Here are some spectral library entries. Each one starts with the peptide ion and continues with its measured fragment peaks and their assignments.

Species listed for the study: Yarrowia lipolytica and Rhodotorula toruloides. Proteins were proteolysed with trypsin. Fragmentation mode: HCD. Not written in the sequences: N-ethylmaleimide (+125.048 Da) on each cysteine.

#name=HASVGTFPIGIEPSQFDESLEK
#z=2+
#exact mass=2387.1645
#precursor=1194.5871
│ Product m/z │ relative abundance │ Ion │
│ 110.07 │ 153 │ H immonium │
│ 116.58 │ 65 │  │
│ 123.59 │ 68 │  │
│ 132.73 │ 192 │  │
│ 132.74 │ 124 │  │
│ 141.89 │ 87 │  │
│ 178.33 │ 473 │  │
│ 181.11 │ 134 │ a2 │
│ 184.07 │ 93 │  │
│ 195.55 │ 91 │  │
│ 209.10 │ 491 │ b2 │
│ 296.13 │ 115 │ b3 │
│ 395.20 │ 183 │ b4 │
│ 452.22 │ 112 │ b5 │
│ 465.26 │ 112 │  │
│ 527.71 │ 106 │  │
│ 553.27 │ 151 │ b6 │
│ 605.31 │ 146 │ y5 │
│ 642.43 │ 106 │  │
│ 672.33 │ 205 │  │
│ 682.33 │ 317 │ b7-H2O │
│ 700.34 │ 767 │ b7 │
│ 844.91 │ 171 │ y15^2+ │
│ 910.47 │ 432 │ b9 │
│ 967.50 │ 125 │ b10 │
│ 1052.58 │ 158 │ a11 │
│ 1080.58 │ 335 │ b11 │
│ 1179.55 │ 850 │ y10 │
│ 1185.58 │ 851 │ prec-H2O^2+ │
│ 1186.07 │ 221 │ prec-NH3^2+ │
│ 1209.62 │ 586 │ b12 │
│ 1308.59 │ 272 │ y11 │
│ 1478.70 │ 526 │ y13 │
│ 1688.84 │ 999 │ y15 │
│ 1729.86 │ 116 │  │
│ 1835.87 │ 153 │  │
│ 1947.26 │ 128 │  │
Posterior probability: 0.99

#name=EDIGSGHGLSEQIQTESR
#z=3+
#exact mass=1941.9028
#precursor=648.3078
│ Product m/z │ relative abundance │ Ion │
│ 175.12 │ 40 │ y1 │
│ 199.07 │ 112 │  │
│ 217.08 │ 113 │ a2 │
│ 227.07 │ 138 │ b2-H2O │
│ 240.10 │ 42 │  │
│ 242.15 │ 46 │ internal QI │
│ 245.08 │ 263 │ b2 │
│ 262.15 │ 237 │ y2 │
│ 301.65 │ 114 │ y5-H2O^2+ │
│ 310.65 │ 40 │ y5^2+ │
│ 312.15 │ 132 │  │
│ 340.15 │ 71 │ b3-H2O │
│ 345.14 │ 47 │ internal SEQ │
│ 367.19 │ 68 │ y6^2+ │
│ 391.19 │ 140 │ y3 │
│ 397.17 │ 41 │ b4-H2O │
│ 422.22 │ 62 │ y7-H2O^2+ │
│ 492.24 │ 591 │ y4 │
│ 509.25 │ 69 │  │
│ 549.29 │ 41 │  │
│ 550.26 │ 50 │  │
│ 596.76 │ 47 │ b12-H2O^2+ │
│ 602.29 │ 179 │ y5-H2O │
│ 603.27 │ 171 │ y5-NH3 │
│ 605.77 │ 71 │ b12^2+ │
│ 620.30 │ 999 │ y5 │
│ 678.28 │ 45 │ b7-H2O │
│ 692.84 │ 68 │ y12^2+ │
│ 703.83 │ 41 │  │
│ 721.35 │ 64 │ y13^2+ │
│ 725.32 │ 62 │  │
│ 733.38 │ 509 │ y6 │
│ 735.30 │ 63 │ b8-H2O │
│ 764.87 │ 41 │ y14^2+ │
│ 775.87 │ 56 │  │
│ 784.38 │ 105 │ y15-H2O^2+ │
│ 784.87 │ 175 │ y15-NH3^2+ │
│ 793.38 │ 582 │ y15^2+ │
│ 820.39 │ 44 │  │
│ 838.40 │ 40 │ a9 │
│ 840.92 │ 66 │ y16-H2O^2+ │
│ 844.41 │ 84 │ y7-NH3 │
│ 848.39 │ 253 │ b9-H2O │
│ 849.92 │ 328 │ y16^2+ │
│ 853.38 │ 92 │  │
│ 861.44 │ 167 │ y7 │
│ 866.40 │ 57 │ b9 │
│ 901.45 │ 42 │  │
│ 907.44 │ 85 │ y17^2+ │
│ 917.41 │ 84 │  │
│ 935.42 │ 146 │ b10-H2O │
│ 953.43 │ 51 │ b10 │
│ 966.46 │ 69 │  │
│ 990.49 │ 50 │ y8 │
│ 1046.45 │ 46 │  │
│ 1064.46 │ 227 │ b11-H2O │
│ 1077.51 │ 129 │ y9 │
│ 1082.47 │ 104 │ b11 │
│ 1174.51 │ 40 │  │
│ 1192.52 │ 396 │ b12-H2O │
│ 1210.53 │ 259 │ b12 │
│ 1247.62 │ 133 │ y11 │
│ 1305.61 │ 67 │ b13-H2O │
│ 1323.61 │ 76 │ b13 │
Posterior probability: 0.99